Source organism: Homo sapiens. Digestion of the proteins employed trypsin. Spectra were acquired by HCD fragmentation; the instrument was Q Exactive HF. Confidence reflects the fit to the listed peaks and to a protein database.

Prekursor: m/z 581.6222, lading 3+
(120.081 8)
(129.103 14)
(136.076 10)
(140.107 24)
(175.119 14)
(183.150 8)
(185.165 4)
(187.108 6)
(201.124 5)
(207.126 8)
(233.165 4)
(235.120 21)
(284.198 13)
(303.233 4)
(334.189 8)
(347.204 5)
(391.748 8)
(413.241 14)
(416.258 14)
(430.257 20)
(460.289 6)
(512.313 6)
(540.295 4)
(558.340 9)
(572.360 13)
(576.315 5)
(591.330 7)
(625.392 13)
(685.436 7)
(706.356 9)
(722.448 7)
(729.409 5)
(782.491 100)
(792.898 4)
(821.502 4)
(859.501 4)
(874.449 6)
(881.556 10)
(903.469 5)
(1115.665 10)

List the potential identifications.
ASISRDPFYDMLATR
Confidence: very strong, 99%

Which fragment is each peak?
120.081 -> imm. F; 136.076 -> imm. Y; 175.119 -> y1+; 347.204 -> y3+; 460.289 -> y4+; 591.330 -> y5+; 706.356 -> y6+; 792.898 -> y13++; 874.449 -> b8+

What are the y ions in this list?
y1, y3, y4, y5, y6 and y13.

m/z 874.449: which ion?
The ion at m/z 874.449 is b8+, corresponding to the first 8 residues (ASISRDPF), charge 1+.

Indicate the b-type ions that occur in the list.
b8.

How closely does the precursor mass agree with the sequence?
The theoretical value, m/z 581.6225, yields a relative error of -0.6 ppm.